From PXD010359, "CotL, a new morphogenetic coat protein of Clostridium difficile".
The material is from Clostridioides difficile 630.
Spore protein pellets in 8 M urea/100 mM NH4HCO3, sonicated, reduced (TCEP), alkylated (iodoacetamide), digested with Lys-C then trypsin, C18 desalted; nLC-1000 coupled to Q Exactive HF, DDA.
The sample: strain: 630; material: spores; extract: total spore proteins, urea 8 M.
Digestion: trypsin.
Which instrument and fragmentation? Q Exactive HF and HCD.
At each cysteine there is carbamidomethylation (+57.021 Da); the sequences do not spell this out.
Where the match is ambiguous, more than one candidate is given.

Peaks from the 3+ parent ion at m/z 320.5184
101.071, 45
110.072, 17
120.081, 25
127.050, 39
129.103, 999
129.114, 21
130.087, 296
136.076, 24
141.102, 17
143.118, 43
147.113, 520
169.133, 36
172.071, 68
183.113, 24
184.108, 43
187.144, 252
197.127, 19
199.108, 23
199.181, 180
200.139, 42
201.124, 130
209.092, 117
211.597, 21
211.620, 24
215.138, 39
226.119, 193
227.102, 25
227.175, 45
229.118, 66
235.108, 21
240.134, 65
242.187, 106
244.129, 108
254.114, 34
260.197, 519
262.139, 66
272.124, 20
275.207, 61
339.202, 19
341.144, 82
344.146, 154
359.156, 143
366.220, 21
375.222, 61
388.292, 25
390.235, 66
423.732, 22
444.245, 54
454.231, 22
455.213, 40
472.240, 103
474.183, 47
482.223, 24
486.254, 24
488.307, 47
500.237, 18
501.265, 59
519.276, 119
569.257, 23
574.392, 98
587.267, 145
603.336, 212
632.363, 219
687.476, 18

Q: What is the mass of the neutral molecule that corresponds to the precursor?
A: Evaluating 3 × (m/z − 1.00728) gives 958.533 Da.

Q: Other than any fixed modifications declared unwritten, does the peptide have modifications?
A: No reportable modification.

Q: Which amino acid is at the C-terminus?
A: Lysine, written K.

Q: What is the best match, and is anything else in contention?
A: IDKDIDIK
Estimated probability: 0.99

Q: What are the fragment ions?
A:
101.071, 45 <?>
110.072, 17 <?>
120.081, 25 <?>
127.050, 39 <?>
129.103, 999 <y1-H2O>
129.114, 21 <?>
130.087, 296 <y1-NH3>
136.076, 24 <?>
141.102, 17 <?>
143.118, 43 <?>
147.113, 520 <y1>
169.133, 36 <?>
172.071, 68 <?>
183.113, 24 <?>
184.108, 43 <?>
187.144, 252 <?>
197.127, 19 <?>
199.108, 23 <?>
199.181, 180 <?>
200.139, 42 <?>
201.124, 130 <a2>
209.092, 117 <?>
211.597, 21 <?>
211.620, 24 <?>
215.138, 39 <?>
226.119, 193 <?>
227.102, 25 <?>
227.175, 45 <?>
229.118, 66 <b2>
235.108, 21 <?>
240.134, 65 <?>
242.187, 106 <y2-H2O>
244.129, 108 <?>
254.114, 34 <?>
260.197, 519 <y2>
262.139, 66 <?>
272.124, 20 <?>
275.207, 61 <?>
339.202, 19 <b3-H2O>
341.144, 82 <?>
344.146, 154 <int(DID)>
359.156, 143 <int(DKD)>
366.220, 21 <y6^2>
375.222, 61 <y3>
388.292, 25 <?>
390.235, 66 <?>
423.732, 22 <y7^2>
444.245, 54 <a4>
454.231, 22 <b4-H2O>
455.213, 40 <b4-NH3>
472.240, 103 <b4>
474.183, 47 <?>
482.223, 24 <?>
486.254, 24 <?>
488.307, 47 <y4>
500.237, 18 <?>
501.265, 59 <?>
519.276, 119 <?>
569.257, 23 <?>
574.392, 98 <?>
587.267, 145 <?>
603.336, 212 <y5>
632.363, 219 <?>
687.476, 18 <?>

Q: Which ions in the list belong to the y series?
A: y1, y2, y3, y4, y5, y6 and y7.